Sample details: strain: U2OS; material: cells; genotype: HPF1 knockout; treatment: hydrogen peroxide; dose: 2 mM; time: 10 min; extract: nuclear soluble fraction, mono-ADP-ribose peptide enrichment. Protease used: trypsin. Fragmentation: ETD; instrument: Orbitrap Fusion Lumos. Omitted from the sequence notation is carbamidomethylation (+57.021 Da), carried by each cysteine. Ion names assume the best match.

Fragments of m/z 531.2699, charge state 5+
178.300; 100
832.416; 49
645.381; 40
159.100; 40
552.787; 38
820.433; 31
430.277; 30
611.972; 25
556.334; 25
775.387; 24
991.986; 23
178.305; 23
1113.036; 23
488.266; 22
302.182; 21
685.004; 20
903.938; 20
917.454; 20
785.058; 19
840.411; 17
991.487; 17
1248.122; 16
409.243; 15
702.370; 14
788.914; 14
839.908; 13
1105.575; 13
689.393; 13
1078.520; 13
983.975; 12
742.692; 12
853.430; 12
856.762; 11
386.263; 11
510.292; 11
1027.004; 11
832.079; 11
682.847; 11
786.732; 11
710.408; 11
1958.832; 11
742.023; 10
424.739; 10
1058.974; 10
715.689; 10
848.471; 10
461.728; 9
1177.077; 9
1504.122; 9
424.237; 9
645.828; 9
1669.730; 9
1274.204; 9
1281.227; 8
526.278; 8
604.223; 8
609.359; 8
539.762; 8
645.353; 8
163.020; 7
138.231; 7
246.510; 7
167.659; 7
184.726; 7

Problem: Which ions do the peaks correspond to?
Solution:
| m/z | ion |
|---|---|
| 832.416 | c23+++ |
| 159.100 | z1 |
| 552.787 | z9++ |
| 820.433 | c9 |
| 430.277 | c5 |
| 611.972 | z15+++ |
| 775.387 | c15++ |
| 488.266 | z8++ |
| 302.182 | c4 |
| 903.938 | c17++ |
| 917.454 | z15++ |
| 840.411 | c16++ isotope |
| 1248.122 | c23++ |
| 409.243 | z3 |
| 702.370 | z11++ |
| 839.908 | c16++ |
| 1105.575 | z9+H |
| 689.393 | c8 |
| 1078.520 | c11 |
| 510.292 | z4 |
| 832.079 | z22+++ |
| 786.732 | c22+++ |
| 710.408 | z6 |
| 742.023 | z19+++ |
| 848.471 | z7+H |
| 424.237 | z7++ |
| 645.828 | z10++ |
| 609.359 | z5 |
| 539.762 | c11++ |

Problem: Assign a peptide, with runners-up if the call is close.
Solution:
1) AAAAKSTAMEETAIWEQHTVTLHR: confident

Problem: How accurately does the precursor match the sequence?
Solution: m/z calculated: 531.2698. Resulting error: +0.2 ppm.